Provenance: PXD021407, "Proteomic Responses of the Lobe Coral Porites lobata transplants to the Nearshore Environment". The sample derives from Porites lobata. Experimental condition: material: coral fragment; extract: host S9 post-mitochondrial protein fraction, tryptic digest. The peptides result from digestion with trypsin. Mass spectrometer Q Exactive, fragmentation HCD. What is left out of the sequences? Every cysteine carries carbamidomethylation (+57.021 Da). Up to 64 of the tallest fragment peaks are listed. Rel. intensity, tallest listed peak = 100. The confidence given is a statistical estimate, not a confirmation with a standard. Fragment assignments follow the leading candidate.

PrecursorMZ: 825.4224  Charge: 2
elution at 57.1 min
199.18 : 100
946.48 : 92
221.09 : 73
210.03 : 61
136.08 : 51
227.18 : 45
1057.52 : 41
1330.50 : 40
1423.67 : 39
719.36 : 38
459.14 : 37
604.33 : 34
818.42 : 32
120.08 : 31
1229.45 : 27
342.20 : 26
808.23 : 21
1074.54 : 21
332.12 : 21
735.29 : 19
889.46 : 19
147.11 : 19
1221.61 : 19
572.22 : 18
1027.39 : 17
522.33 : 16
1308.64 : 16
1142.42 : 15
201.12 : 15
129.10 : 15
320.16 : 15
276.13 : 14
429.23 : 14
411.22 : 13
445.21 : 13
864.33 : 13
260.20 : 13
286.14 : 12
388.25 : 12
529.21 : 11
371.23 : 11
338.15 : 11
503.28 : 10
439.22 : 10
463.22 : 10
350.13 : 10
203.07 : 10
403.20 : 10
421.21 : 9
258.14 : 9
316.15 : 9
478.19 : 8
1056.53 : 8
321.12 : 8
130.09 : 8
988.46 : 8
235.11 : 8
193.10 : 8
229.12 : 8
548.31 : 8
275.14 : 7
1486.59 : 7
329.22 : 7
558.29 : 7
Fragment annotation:
120.08 F immonium
129.10 y1-H2O
130.09 y1-NH3
147.11 y1
199.18 a2
201.12 internal ID-CO
203.07 internal DS
227.18 b2
229.12 internal ID
235.11 internal SF
260.20 y2
276.13 internal FQ
286.14 internal AVD
316.15 internal IDS
332.12 internal DSF-H2O
342.20 b3
350.13 internal DSF
371.23 y3-NH3
388.25 y3
411.22 b4-H2O
429.23 b4
463.22 internal IDSF
478.19 internal DSFQ
503.28 y4
558.29 b5-H2O
604.33 y5
719.36 y6
818.42 y7
889.46 y8
946.48 y9
1056.53 y10-H2O
1057.52 y10-NH3
1074.54 y10
1221.61 y11
1308.64 y12
1423.67 y13
Best match: IIDSFQGAVDTDQLK (almost certain)
PTMs: none
Mass error: -0.3 ppm
Backbone bonds with an ion: 13 of 14